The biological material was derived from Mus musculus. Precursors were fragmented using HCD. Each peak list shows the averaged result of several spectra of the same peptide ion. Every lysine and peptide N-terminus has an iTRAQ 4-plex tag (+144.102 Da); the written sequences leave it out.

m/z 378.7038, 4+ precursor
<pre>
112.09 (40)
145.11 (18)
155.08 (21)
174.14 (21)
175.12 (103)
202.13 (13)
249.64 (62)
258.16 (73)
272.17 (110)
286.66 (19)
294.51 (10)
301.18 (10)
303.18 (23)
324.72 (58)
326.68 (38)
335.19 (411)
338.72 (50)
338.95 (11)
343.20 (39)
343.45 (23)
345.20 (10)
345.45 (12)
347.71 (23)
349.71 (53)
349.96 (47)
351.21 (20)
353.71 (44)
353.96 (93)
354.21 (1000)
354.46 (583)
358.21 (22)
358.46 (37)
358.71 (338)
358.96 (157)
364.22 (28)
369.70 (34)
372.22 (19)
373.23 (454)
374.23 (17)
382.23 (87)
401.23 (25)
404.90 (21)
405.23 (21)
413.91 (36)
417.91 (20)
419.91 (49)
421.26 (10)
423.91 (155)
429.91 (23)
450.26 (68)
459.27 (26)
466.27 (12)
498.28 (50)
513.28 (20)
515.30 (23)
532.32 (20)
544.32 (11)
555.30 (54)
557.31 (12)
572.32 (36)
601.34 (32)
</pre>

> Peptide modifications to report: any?
Yes, the peptide carries phosphorylation on S5.

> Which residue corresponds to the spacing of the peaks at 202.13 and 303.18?
The match is threonine (T): gap 101.05, residue mass 101.05.

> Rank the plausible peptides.
GTTKS(ph)PGPSRR (confidence 99%)

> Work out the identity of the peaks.
112.09 is Imm-R-NH3, 145.11 is whole tag, 155.08 is int. PG, 174.14 is a_1, 175.12 is y_1, 202.13 is b_1, 249.64 is y_4-NH3^2, 258.16 is y_4^2, 286.66 is y_5^2, 303.18 is b_2, 326.68 is y_6-NH3^2, 335.19 is y_6^2, 338.72 is b_4^2, 354.21 is prec-H3PO4^4, 354.46 is prec-H3PO4^4+i, 369.70 is y_7-H3PO4^2, 373.23 is b_5-H3PO4^2, 401.23 is y_3-NH3, 450.26 is b_7-H3PO4^2, 498.28 is y_4-NH3, 515.30 is y_4, 555.30 is y_5-NH3, 572.32 is y_5